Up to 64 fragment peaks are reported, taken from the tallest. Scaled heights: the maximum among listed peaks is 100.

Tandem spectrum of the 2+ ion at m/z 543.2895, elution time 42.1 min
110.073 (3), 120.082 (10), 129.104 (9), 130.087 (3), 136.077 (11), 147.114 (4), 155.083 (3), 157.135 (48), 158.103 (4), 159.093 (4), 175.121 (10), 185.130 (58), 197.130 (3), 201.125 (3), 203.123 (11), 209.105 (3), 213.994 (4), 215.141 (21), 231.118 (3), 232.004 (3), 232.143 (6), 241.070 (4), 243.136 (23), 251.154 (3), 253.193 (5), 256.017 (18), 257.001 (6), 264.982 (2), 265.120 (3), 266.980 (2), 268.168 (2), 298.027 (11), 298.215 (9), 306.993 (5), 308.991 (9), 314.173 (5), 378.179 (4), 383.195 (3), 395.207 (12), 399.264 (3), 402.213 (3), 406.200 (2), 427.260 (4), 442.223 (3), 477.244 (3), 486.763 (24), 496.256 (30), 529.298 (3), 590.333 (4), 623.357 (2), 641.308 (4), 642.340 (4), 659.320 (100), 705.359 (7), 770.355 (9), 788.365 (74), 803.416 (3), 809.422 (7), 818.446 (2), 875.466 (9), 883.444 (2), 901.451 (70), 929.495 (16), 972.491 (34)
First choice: LALEYTYGR
Chance of being right: 99%
Error: +8.4 ppm | Intensity explained: 71% | Bond coverage: 8 of 8 | Source protein: Cytoplasmic dynein 2 light intermediate chain 1 (DYNC2LI1, Q8TCX1) | Position in protein: 62-70 | Taxon: Homo sapiens | Observed mass: 1084.564 Da | Order not shown by the fragments: none
Marked peaks: y1 175.121, y2 232.143, y3 395.207, y4 496.256, y5 659.320, y6 788.365, y7 901.451, y8 972.491, b2 185.130, b3 298.215, b4 427.260, y3-NH3 378.179, y5-H2O 641.308, y6-H2O 770.355, y7-H2O 883.444, y7-H2O 2+ 442.223, a2 157.135, a4 399.264, int. LE-CO 215.141, int. LE 243.136, int. YT 265.120, int. ALE 314.173, int. LEY 406.200, imm Y 136.077

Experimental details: Biological source: Homo sapiens. Fragmentation used: HCD.